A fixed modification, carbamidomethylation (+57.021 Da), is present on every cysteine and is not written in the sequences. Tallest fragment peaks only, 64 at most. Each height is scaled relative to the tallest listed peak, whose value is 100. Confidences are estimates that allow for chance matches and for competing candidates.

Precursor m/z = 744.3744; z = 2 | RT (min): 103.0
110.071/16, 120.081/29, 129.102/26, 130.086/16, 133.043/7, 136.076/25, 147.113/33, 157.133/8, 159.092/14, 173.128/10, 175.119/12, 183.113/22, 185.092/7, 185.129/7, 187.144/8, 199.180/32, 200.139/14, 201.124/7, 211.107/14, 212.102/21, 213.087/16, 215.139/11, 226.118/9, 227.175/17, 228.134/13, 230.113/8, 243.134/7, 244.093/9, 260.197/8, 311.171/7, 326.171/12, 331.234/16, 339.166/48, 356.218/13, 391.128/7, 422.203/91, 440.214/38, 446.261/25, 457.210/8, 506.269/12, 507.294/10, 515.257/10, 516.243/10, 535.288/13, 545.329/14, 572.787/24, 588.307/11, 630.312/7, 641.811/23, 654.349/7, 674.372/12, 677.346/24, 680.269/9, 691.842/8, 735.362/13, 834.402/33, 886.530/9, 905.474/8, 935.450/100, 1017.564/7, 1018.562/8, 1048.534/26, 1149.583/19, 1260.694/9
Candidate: (pyro)-QVQTLTCEVDALK
Chance of being right: 99%
Alternatives: -
Mods: cyclisation to pyroglutamate on the N-terminus
Molecular formula: C63H106N16O23S
Protein match: Vimentin (VIM, P48616)
Taxon: Bos taurus
Residues the ladder does not order: Q1-V2
Fragment ions: 129.10 is y1-H2O+ | 130.09 is y1-NH3+ | 133.04 is Imm-C(cam) | 147.11 is y1+ | 157.13 is internal-AL-CO | 183.11 is a2+ | 185.13 is internal-AL | 187.14 is internal-TL-CO | 200.14 is internal-VQ-CO | 211.11 is b2+ | 212.10 is internal-QT-H2O | 215.14 is internal-TL | 228.13 is internal-VQ | 230.11 is internal-QT | 260.20 is y2+ | 311.17 is a3+ | 331.23 is y3+ | 339.17 is b3+ | 391.13 is internal-TCE | 422.20 is b4-H2O+ | 440.21 is b4+ | 446.26 is y4+ | 535.29 is b5-H2O+ | 545.33 is y5+ | 630.31 is y11-H2O++ | 654.35 is b6+ | 674.37 is y6+ | 735.36 is precursor-H2O++ | 834.40 is y7+ | 935.45 is y8+ | 1048.53 is y9+ | 1149.58 is y10+

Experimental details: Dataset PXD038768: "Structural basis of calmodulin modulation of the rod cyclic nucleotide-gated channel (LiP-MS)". The sample was prepared from Bos taurus. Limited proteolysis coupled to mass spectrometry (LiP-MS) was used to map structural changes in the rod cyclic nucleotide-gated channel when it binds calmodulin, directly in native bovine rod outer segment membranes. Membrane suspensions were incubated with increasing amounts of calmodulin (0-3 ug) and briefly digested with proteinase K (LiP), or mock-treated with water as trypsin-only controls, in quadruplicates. Sample conditions: material: rod outer segment membranes. The sample was digested using trypsin. Precursors were fragmented using HCD; instrument: Orbitrap Exploris 480.